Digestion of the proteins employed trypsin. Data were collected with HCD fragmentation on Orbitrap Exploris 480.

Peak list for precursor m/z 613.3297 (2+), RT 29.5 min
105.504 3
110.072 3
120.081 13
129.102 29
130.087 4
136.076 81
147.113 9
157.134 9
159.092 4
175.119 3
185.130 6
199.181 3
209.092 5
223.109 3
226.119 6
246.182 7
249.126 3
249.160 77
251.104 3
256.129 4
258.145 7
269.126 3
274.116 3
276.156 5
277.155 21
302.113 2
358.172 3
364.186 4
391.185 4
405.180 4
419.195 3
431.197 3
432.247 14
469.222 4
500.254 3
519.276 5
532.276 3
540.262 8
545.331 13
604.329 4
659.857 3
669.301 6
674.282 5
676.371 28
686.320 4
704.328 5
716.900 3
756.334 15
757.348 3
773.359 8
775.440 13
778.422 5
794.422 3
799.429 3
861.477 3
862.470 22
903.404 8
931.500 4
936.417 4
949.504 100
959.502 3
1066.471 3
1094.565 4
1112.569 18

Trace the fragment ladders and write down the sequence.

For precursor m/z 613.3297 and charge 2+: neutral mass 1224.645 Da.

With water plus a proton (19.018) as the starting point, the y ladder from the C-terminus reads:
y1 147.113: +128.095 = K
y2 246.182: +99.069 = V
y? 432.247: +186.065 = a gap that fits W, or A + D, or E + G (order open)
y? 545.331: +113.084 = L/I
y? 676.371: +131.040 = M
y? 775.440: +99.069 = V
y? 862.470: +87.030 = S
y? 949.504: +87.034 = S
y? 1112.569: +163.065 = Y
Spacing between the final y ion and MH+: 113.08 = L/I

With a proton (1.007) as the starting point, the b ladder from the N-terminus reads:
b2 277.155: +276.148 = a gap that fits L/I + Y (order open)
b3 364.186: +87.031 = S

Partial sequence: LYSSVML(186.065 Da)VK. L = Leu or Ile.

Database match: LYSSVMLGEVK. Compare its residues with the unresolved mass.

The gap of 186.065 is GE, calculated 186.064.
Its calculated mass is 1224.642 Da, and the precursor gives 1224.645.

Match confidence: secure
Assignments: 147.11 = y1, 246.18 = y2, 432.25 = y4, 545.33 = y5, 676.37 = y6, 775.44 = y7, 862.47 = y8, 949.50 = y9, 1112.57 = y10, 277.16 = b2, 364.19 = b3, 129.10 = y1-H2O, 130.09 = y1-NH3, 931.50 = y9-H2O, 1094.57 = y10-H2O, 532.28 = b5-H2O, 249.16 = a2, 604.33 = precursor-H2O++, 223.11 = YS-CO internal, 251.10 = YS internal, 405.18 = SSVM internal, 431.20 = MLGE internal, 136.08 = imm(Y)